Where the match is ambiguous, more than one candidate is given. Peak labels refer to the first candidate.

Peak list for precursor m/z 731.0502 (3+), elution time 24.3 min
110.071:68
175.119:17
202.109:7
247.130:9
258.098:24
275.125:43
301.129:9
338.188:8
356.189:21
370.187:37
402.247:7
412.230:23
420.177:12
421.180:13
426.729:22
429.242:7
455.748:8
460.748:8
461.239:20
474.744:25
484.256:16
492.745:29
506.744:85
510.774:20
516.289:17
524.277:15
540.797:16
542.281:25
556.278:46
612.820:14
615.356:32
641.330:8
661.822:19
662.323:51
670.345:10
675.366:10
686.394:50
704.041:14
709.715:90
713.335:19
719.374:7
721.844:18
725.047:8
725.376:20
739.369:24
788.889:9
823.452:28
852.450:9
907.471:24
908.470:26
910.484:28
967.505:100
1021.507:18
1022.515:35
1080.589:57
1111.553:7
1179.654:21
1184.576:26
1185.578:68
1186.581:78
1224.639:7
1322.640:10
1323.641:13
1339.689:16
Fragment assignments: 175.119 = y1 +R, 402.247 = y4 +GVA, 516.289 = y5 +N, 615.356 = y6 +V, 686.394 = y7 +A, 823.452 = y8 +H, 412.230 = y8 2+, 910.484 = y9 +S, 455.748 = y9 2+, 967.505 = y10 +G, 484.256 = y10 2+, 1080.589 = y11 +I, 540.797 = y11 2+, 1179.654 = y12 +V, 1339.689 = y13 +C(cam), 670.345 = y13 2+, 739.369 = b6, 370.187 = b6 2+, 852.450 = b7 +L, 426.729 = b7 2+, 506.744 = b8 2+ +C(cam), 1111.553 = b9 +V, 556.278 = b9 2+, 1224.639 = b10 +I, 612.820 = b10 2+, 641.330 = b11 2+ +G, 788.889 = b14 2+ +SHA, 675.366 = b6-CH4SO, 709.715 = precursor-CH4SO 3+, 725.047 = precursor-H2O 3+, 725.376 = precursor-NH3 3+, 110.071 = immonium H
Peptide: RINM(ox)AHLC(cam)VIGSHAVNGVAR
Certainty: 99%
Modified residues: oxidation on M4 and carbamidomethylation on C8
Monoisotopic mass: 2190.1262 Da
Backbone bonds with an ion: 12 of 19
Protein: Glycogen phosphorylase, brain form (PYGB, P11216)
Organism: Homo sapiens
Stretches of unproven order: R1-H6, G17-A19

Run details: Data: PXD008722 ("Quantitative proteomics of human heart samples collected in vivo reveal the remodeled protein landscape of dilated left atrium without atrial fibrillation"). Source species: Homo sapiens. The sample: material: right atrium biopsy; clinical group: mitral valve regurgitation; fraction: 6. The protein sample was treated with trypsin for digestion. Data were collected with HCD fragmentation on Q Exactive.